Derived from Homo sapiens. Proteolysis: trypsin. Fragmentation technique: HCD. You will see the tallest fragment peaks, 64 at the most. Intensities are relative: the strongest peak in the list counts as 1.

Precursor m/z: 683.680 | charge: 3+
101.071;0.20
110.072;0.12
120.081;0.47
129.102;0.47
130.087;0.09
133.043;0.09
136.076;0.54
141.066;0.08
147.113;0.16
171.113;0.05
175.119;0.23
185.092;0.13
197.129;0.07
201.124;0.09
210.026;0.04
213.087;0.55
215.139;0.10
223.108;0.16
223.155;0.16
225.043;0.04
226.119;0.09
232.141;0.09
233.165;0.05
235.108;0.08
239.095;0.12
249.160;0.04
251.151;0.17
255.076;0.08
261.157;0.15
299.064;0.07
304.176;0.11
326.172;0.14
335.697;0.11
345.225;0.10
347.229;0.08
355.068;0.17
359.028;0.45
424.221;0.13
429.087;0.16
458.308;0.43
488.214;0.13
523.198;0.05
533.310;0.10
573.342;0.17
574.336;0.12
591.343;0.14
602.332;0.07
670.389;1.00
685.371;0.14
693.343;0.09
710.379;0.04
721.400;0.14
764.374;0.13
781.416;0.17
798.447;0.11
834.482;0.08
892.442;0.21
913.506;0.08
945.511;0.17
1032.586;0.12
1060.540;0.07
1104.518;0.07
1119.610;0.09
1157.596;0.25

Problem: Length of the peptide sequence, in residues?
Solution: Peptide length = 18 residues.

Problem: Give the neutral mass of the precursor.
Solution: Subtract 1.00728 from the m/z and multiply the result by 3: 2048.018 Da.

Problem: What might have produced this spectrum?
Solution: KIGAYC[Carbamidomethyl]AQPDFQPDIIGR (confident, 99%)

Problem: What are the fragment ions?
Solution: 101.07 imm(Q) | 120.08 imm(F) | 133.04 imm(C(cam)) | 136.08 imm(Y) | 171.11 int. IG | 175.12 y1+ | 185.09 int. PD-CO | 213.09 int. PD | 226.12 int. QP | 232.14 y2+ | 235.11 int. AY | 326.17 int. PDI | 335.70 y6++ | 345.23 y3+ | 458.31 y4+ | 488.21 int. QPDF | 523.20 int. YC[Carbamidomethyl]AQ | 533.31 b5+ | 573.34 y5+ | 670.39 y6+ | 693.34 b6+ | 764.37 b7+ | 781.42 y7-NH3+ | 798.45 y7+ | 892.44 b8+ | 945.51 y8+ | 1060.54 y9+ | 1104.52 b10+ | 1157.60 y10+